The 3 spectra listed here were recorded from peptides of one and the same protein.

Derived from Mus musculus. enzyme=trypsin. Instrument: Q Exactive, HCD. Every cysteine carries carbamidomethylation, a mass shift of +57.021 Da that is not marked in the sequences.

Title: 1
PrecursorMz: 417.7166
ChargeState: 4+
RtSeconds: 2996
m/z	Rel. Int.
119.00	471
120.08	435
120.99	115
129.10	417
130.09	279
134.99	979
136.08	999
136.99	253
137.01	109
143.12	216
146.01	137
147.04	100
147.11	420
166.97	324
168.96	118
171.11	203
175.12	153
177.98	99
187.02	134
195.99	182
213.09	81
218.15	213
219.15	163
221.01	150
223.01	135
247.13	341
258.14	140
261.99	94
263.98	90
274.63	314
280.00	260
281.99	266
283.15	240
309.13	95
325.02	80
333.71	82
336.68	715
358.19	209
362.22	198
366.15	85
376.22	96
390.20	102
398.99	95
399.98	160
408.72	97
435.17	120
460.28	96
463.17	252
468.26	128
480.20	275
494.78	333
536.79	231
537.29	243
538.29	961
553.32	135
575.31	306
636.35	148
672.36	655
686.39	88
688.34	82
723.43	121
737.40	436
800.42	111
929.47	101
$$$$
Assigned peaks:
- y1, 147.11
- y3, 390.20
- y8^2, 494.78
- y9^2, 538.29
- b3, 309.13
- b4, 366.15
- b5, 480.20
- b11^2, 575.31
- y1-18, 129.10
- y1-17, 130.09
- y2-18, 258.14
- b5-17, 463.17
- b13-17^2, 688.34
Match: GNHGNISSRLLENEK - near certain

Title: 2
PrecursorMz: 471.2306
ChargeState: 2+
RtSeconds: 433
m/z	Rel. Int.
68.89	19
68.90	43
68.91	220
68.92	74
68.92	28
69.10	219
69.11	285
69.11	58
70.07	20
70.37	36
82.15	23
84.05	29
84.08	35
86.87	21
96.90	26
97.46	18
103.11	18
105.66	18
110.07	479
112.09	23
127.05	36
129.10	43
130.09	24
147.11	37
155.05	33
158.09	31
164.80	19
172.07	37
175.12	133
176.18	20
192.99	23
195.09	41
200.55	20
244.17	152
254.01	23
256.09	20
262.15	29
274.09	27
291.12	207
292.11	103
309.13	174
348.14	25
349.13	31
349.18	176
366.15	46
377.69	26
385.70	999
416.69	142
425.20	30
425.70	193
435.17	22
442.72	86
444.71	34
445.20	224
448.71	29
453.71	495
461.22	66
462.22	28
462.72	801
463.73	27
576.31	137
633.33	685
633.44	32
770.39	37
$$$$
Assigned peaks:
- y1, 175.12
- y2, 262.15
- y3, 349.18
- y5, 576.31
- y6, 633.33
- y7, 770.39
- y7^2, 385.70
- y8^2, 442.72
- b2, 172.07
- b3, 309.13
- b4, 366.15
- y1-17, 158.09
- b2-17, 155.05
- b3-18, 291.12
- b3-17, 292.11
- b4-18, 348.14
- b4-17, 349.13
- precursor-18^2, 462.22
- precursor-17^2, 462.72
- internal HG, 195.09
- immonium H, 110.07
- immonium R-17, 112.09
Match: GNHGNISSR - near certain

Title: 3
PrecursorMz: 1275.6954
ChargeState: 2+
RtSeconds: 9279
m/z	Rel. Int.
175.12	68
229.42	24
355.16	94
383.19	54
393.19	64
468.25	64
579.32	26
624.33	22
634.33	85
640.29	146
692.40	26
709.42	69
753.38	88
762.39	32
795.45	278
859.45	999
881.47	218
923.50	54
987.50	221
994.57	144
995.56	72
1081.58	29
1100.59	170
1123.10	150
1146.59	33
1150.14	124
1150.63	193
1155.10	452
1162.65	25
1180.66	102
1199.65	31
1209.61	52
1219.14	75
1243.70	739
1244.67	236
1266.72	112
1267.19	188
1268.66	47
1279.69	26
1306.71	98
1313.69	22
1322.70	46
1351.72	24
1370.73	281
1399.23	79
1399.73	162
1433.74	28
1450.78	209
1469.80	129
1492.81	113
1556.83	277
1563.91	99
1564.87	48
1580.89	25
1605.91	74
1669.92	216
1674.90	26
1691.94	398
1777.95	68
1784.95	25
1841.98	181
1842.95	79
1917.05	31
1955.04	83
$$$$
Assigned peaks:
- y1, 175.12
- y3, 393.19
- y6, 634.33
- y8, 762.39
- y9, 859.45
- y10, 987.50
- y11, 1100.59
- y12, 1199.65
- y13, 1313.69
- y14, 1370.73
- y15, 1469.80
- y16, 1556.83
- y17, 1669.92
- y18, 1784.95
- y19, 1841.98
- y20, 1955.04
- y23^2, 1155.10
- y24^2, 1219.14
- b6, 709.42
- b8, 881.47
- b9, 994.57
- b10, 1081.58
- b11, 1180.66
- b13, 1351.72
- b14, 1450.78
- b16, 1691.94
- b18^2, 923.50
- b19, 1917.05
- y9-64, 795.45
- y17-64, 1605.91
- y19-64, 1777.95
- y23-64^2, 1123.10
- y23-17^2, 1146.59
- b5-17, 579.32
- b6-17, 692.40
- b11-18, 1162.65
- b14-17, 1433.74
- b16-17, 1674.90
- precursor-64^2, 1243.70
- precursor-17^2, 1267.19
- internal PEQ, 355.16
- internal PEQL, 468.25
- internal PEQLGD, 640.29
Match: LKPEQLGDISVGNVLQPGAGAIM(ox)AR - near certain

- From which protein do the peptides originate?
  3-ketoacyl-CoA thiolase B, peroxisomal (Acaa1b, Q8VCH0).

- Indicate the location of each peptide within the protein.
  LKPEQLGDISVGNVLQPGAGAIMAR (78-102), GNHGNISSR (159-167), GNHGNISSRLLENEK (159-173).

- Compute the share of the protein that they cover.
  40 of its 424 residues (9%).